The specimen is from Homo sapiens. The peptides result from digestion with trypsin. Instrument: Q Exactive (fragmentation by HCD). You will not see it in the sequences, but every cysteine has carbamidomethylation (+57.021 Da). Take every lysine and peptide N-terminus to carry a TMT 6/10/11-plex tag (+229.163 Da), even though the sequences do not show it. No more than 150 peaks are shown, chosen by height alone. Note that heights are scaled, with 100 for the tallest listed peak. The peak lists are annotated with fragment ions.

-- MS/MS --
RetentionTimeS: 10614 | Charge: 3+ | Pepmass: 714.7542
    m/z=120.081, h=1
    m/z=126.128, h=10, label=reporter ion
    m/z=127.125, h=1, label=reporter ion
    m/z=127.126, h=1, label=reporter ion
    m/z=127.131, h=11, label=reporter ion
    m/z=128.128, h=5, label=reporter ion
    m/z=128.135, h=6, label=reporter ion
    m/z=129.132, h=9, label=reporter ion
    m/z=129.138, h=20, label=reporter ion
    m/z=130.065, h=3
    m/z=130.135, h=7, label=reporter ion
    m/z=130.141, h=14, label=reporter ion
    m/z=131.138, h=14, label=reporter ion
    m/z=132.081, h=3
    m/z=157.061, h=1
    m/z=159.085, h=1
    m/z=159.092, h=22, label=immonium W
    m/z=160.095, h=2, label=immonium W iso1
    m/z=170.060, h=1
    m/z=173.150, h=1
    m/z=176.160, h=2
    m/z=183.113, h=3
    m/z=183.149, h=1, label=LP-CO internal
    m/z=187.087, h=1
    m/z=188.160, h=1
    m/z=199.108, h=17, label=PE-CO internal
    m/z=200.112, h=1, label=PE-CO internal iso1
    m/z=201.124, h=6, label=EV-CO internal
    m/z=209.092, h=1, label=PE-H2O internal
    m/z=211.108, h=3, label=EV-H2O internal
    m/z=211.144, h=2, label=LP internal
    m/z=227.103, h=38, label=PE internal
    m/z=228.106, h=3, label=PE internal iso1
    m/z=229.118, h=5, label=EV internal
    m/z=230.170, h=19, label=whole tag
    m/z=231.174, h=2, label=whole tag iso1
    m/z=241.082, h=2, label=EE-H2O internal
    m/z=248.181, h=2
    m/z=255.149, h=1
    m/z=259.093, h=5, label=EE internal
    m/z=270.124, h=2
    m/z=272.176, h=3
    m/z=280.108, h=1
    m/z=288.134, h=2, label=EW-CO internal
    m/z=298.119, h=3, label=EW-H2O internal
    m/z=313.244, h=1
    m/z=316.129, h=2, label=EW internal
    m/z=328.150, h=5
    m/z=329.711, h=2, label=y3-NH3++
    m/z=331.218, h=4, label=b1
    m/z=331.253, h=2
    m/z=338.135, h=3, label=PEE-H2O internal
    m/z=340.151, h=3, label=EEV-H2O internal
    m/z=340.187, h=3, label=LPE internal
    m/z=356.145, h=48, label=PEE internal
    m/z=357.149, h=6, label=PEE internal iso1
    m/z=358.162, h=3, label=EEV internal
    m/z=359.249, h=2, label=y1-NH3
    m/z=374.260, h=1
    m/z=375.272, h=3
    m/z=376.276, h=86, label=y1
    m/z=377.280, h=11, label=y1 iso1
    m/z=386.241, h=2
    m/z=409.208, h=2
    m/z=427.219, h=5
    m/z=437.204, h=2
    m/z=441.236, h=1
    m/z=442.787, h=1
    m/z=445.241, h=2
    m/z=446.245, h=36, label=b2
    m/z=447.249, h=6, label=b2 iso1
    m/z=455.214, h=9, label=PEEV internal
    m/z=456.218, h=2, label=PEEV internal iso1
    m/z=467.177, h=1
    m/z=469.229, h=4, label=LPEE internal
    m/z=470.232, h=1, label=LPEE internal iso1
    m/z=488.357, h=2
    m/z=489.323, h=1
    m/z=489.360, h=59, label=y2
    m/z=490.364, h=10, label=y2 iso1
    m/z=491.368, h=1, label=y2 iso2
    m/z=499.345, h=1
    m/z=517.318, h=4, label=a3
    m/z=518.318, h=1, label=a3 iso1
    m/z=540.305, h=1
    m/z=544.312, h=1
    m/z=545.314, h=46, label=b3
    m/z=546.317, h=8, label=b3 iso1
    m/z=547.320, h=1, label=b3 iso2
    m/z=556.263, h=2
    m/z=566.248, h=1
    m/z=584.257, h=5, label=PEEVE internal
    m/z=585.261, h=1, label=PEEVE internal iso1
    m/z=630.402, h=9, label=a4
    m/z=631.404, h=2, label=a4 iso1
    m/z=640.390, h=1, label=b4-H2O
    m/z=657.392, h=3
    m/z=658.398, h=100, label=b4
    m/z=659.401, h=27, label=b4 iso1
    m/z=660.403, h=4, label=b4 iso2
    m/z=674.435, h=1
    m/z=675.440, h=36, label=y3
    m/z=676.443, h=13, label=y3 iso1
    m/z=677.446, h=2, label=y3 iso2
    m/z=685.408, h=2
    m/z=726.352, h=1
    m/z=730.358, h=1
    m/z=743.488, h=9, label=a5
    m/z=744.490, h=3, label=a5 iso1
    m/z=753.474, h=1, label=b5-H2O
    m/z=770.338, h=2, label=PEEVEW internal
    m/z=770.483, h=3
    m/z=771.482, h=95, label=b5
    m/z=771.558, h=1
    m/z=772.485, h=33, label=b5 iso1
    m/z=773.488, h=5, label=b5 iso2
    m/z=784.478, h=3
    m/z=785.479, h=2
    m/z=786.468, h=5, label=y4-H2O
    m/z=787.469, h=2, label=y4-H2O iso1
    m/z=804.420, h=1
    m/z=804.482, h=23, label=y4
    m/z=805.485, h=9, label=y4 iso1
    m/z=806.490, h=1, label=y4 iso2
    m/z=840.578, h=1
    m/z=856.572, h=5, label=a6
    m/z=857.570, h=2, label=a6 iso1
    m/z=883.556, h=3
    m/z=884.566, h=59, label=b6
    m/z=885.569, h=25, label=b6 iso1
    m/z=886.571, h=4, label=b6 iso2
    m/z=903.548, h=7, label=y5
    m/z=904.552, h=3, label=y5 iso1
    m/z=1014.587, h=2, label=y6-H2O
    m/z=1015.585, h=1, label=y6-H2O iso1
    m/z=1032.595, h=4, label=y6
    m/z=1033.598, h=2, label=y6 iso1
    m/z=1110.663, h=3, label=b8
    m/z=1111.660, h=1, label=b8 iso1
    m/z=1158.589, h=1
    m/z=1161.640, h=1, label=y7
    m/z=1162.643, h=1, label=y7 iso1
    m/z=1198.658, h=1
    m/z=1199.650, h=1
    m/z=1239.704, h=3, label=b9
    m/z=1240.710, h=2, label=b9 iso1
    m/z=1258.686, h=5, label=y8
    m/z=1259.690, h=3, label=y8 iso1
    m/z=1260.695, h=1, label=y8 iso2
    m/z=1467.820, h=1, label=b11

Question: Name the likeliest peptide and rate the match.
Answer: TDVLILPEEVEWIK
Estimated confidence: 99%
Runners-up: -

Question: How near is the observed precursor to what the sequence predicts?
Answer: A theoretical m/z of 714.7536 puts the error at +0.8 ppm.

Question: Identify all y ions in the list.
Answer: y1, y2, y3, y4, y5, y6, y7 and y8.

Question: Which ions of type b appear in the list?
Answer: b1, b2, b3, b4, b5, b6, b8, b9 and b11.